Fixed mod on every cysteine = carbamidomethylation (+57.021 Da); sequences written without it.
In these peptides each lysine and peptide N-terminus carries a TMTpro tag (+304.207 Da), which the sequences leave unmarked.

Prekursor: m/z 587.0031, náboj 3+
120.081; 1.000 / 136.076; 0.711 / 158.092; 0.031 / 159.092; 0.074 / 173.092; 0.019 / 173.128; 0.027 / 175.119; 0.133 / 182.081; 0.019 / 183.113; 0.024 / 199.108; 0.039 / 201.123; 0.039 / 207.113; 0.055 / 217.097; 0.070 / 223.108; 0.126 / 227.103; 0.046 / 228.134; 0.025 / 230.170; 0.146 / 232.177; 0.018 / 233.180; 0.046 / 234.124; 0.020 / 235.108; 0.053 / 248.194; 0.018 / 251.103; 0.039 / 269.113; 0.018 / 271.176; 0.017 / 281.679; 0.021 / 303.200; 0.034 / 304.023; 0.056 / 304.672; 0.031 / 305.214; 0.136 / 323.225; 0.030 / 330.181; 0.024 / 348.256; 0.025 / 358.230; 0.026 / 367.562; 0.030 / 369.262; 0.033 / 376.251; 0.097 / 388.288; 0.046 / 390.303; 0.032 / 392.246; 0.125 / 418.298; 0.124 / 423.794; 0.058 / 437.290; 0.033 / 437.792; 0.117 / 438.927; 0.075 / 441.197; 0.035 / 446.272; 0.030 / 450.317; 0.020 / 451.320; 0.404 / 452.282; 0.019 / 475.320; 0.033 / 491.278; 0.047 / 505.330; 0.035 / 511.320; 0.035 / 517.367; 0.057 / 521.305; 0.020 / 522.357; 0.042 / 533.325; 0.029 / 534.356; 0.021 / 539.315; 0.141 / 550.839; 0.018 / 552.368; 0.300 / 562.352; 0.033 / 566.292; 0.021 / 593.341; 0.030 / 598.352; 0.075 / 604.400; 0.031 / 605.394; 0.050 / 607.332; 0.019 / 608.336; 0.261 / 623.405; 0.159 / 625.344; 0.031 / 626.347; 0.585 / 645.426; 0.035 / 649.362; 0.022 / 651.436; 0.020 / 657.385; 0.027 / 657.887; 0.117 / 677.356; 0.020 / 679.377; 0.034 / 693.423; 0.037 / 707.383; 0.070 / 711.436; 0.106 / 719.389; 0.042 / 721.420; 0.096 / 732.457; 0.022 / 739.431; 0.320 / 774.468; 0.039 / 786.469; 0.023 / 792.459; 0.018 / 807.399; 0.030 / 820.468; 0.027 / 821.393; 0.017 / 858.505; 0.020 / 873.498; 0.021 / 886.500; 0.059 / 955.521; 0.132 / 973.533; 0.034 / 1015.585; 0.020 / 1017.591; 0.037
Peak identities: 120.08 [immonium F]; 136.08 [immonium Y]; 626.35 [b3+]; 451.32 [y1+]; 739.43 [b4+]; 552.37 [y2+]; 608.34 [b3-H2O+]; 623.41 [y3+]; 539.32 [b2+]; 305.21 [whole tag]; 955.52 [b6-H2O+]; 223.11 [int(SY-CO)]; 392.25 [b1+]; 711.44 [a4+]; 721.42 [b4-H2O+]; 598.35 [a3+]; 217.10 [int(FS-H2O)]; 886.50 [b5+]; 207.11 [int(FS-CO)]; 235.11 [int(FS)]; 605.39 [y3-H2O+]; 201.12 [int(SI)]; 251.10 [int(SY)]; 511.32 [a2+]; 973.53 [b6+]; 303.20 [y3-H2O++]; 173.13 [int(SI-CO)]; 183.11 [int(SI-H2O)]; 786.47 [y4+]; 873.50 [y5+]; 534.36 [y2-H2O+]; 858.51 [a5+]; 521.31 [b2-H2O+]; 173.09 [int(AT)]
Candidate: SFSIFSYATK (almost certain)
Modifications: only the fixed ones; Elemental formula: C71[13C]14H129N13[15N]4O22; Calculated monoisotopic mass: 1757.9849 Da; Precursor mass error: +1.4 ppm; Matched intensity: 67%; Bond coverage: 9 of 9

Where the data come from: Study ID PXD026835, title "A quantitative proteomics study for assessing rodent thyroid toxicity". Material from Rattus norvegicus was analysed. Enzymatic digestion was performed using trypsin. Instrument: Q Exactive HF (fragmentation by HCD).